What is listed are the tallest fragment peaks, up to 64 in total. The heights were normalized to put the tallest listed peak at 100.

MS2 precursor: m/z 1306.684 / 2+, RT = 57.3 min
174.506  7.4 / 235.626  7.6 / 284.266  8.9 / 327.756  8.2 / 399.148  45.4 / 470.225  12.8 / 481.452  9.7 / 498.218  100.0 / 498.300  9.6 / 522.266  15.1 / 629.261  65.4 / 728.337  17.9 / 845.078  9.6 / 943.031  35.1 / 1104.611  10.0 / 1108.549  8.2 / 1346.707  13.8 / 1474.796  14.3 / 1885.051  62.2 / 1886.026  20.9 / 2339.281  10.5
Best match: [-17.0265]-QSEAVMVPELAKELLEQIVFEAR [fairly confident, 90%]
PTMs: cyclisation to pyroglutamate on the N-terminus | Chemical formula: C117H190N28O37S | Matched intensity: 77% | Backbone bonds with an ion: 7 of 22 | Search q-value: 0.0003 | Neutral mass: 2611.353 Da
Assignments: 399.148 = b4; 470.225 = a5; 498.218 = b5; 522.266 = y4; 629.261 = b6; 728.337 = b7; 943.031 = y16++; 1104.611 = y9; 1346.707 = y11; 1885.051 = y16

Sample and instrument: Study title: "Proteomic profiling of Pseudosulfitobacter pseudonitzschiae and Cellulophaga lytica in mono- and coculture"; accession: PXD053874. Species listed for the study: Cellulophaga lytica and Pseudosulfitobacter pseudonitzschiae. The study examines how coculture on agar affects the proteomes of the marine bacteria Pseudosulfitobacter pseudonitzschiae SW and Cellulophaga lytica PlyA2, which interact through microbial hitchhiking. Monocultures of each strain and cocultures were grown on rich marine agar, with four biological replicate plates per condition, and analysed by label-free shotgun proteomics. Sample details: material: cells from agar colonies; medium: RMAR agar (1.2% agar). Proteins were digested with trypsin. Spectra were acquired by HCD fragmentation; the instrument was Orbitrap Exploris 480.